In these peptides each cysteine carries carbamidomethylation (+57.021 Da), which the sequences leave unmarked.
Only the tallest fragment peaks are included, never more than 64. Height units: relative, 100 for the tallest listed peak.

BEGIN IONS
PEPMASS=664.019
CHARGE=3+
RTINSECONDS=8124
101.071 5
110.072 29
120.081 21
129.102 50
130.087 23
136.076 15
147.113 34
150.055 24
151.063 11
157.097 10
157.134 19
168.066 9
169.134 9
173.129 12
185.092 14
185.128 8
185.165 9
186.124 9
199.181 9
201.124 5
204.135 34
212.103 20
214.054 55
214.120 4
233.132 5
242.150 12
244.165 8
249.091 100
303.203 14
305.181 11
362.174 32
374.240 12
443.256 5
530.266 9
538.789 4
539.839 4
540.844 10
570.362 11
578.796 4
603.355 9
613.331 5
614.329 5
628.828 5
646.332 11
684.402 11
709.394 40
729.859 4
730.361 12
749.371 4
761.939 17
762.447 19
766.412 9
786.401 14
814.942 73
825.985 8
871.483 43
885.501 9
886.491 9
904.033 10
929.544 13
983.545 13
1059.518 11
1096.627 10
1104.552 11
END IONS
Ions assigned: H immonium at 110.072, y1-H2O at 129.102, y1-NH3 at 130.087, y1 at 147.113, internal VG at 157.097, b2-CH4SO at 185.092, y2-H2O at 186.124, y2 at 204.135, internal PN at 212.103, internal VN at 214.120, b2 at 249.091, y3 at 303.203, b3 at 362.174, y4 at 374.240, y6 at 570.362, internal PNPSHL at 646.332, y7 at 684.402, y14^2+ at 709.394, y15^2+ at 766.412, y16^2+ at 814.942, y17^2+ at 871.483, y10 at 983.545, y11 at 1096.627
Peptide call: TM[+15.9949]LPNPSHLEAVNPVAVGK
Conf.: almost certain
Alternatives: none in contention
Modified residues: oxidation on M2; Formula: C87H144N24O27S; Precursor neutral mass: 1989.035 Da

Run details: In terms of species, the sample is from Homo sapiens. Sample conditions: method: Q Exactive, LC-MS/MS. Peptides were fragmented with HCD.